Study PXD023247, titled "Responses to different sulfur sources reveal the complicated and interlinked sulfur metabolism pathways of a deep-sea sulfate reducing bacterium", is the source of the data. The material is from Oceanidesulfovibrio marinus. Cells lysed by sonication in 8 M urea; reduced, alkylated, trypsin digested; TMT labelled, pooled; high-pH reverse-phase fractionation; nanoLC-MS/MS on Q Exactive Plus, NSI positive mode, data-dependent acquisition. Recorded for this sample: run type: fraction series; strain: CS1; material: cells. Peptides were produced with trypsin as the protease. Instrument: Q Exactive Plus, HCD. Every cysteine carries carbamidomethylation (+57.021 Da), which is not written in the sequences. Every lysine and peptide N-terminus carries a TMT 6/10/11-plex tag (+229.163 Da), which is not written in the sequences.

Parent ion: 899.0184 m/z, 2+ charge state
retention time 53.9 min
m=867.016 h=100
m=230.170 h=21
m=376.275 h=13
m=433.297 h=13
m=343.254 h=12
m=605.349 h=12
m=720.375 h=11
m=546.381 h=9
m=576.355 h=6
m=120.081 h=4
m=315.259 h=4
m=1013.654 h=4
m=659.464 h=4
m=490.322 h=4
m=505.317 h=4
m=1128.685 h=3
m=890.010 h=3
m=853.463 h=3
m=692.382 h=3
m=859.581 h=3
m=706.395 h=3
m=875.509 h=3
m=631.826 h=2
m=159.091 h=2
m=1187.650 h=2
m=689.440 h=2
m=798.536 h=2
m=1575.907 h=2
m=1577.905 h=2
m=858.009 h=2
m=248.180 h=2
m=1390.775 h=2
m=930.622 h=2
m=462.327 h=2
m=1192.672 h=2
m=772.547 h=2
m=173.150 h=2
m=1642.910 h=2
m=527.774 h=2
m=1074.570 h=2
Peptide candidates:
1) LFDDM[Oxidation]ASLILGK 0.99
Formula: C76[13C]8H139N15[15N]2O23S
Theoretical neutral mass: 1796.0160 Da
Error: +3.5 ppm
Intensity explained: 85%
Backbone bonds with an ion: 11 of 11
Order not fixed by the main ion series: none
Annotated peaks: {"imm(F)": 120.081, "whole tag": 230.170, "a1": 315.259, "b1": 343.254, "y1": 376.275, "y2": 433.297, "a2": 462.327, "b2": 490.322, "y3": 546.381, "b3": 605.349, "y4": 659.464, "a4": 692.382, "b4": 720.375, "y5": 772.547, "y6": 859.581, "prec-CH4SO++": 867.016, "prec-H2O++": 890.010, "y7": 930.622, "y8-CH4SO": 1013.654, "b8-CH4SO": 1074.570, "y9-CH4SO": 1128.685, "b9-CH4SO": 1187.650, "y9": 1192.672, "y11-CH4SO": 1390.775}
Likely interfering peptide: DFTLFSGGAGGAEACFGEIAEK (3+, m/z 898.12): y2 505.317, y3 576.355, y4 689.440, b4 706.395, b5 853.463